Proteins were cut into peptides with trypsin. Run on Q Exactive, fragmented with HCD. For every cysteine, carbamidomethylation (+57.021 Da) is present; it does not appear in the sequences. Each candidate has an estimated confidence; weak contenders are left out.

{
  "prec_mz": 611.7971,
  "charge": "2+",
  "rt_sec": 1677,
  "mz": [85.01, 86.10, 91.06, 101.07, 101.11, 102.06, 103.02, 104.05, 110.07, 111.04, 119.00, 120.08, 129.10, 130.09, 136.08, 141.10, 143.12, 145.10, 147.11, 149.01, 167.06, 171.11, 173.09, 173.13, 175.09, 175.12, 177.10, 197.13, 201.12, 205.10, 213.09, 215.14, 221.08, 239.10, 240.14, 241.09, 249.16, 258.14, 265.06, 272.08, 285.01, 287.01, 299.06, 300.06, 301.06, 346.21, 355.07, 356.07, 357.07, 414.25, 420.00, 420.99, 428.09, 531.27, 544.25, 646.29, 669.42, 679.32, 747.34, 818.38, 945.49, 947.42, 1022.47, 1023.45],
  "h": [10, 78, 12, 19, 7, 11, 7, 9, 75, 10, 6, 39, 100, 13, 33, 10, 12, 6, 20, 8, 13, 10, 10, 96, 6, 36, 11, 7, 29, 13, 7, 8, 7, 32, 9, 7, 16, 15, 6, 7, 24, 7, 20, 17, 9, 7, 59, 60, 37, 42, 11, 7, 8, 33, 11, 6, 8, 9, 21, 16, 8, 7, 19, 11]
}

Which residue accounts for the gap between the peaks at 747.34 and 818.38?
A residue mass of 71.04, that of alanine (A), matches the observed gap of 71.04.

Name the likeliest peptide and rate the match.
TVGFATDGANNR, 0.99

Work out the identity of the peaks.
173.13 = a2; 120.08 = immonium F; 175.12 = y1; 531.27 = y5; 201.12 = b2; 747.34 = y7; 1022.47 = y10; 818.38 = y8; 258.14 = b3; 240.14 = b3-H2O; 646.29 = y6

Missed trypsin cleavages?
Missed cleavages: none.

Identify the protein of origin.
Putative outer membrane protein (OMP) (KSMBR1_1628, Q1PZX1, Kuenenia stuttgartiensis), residues 204 to 215; it is shared, with other genes numbering 1.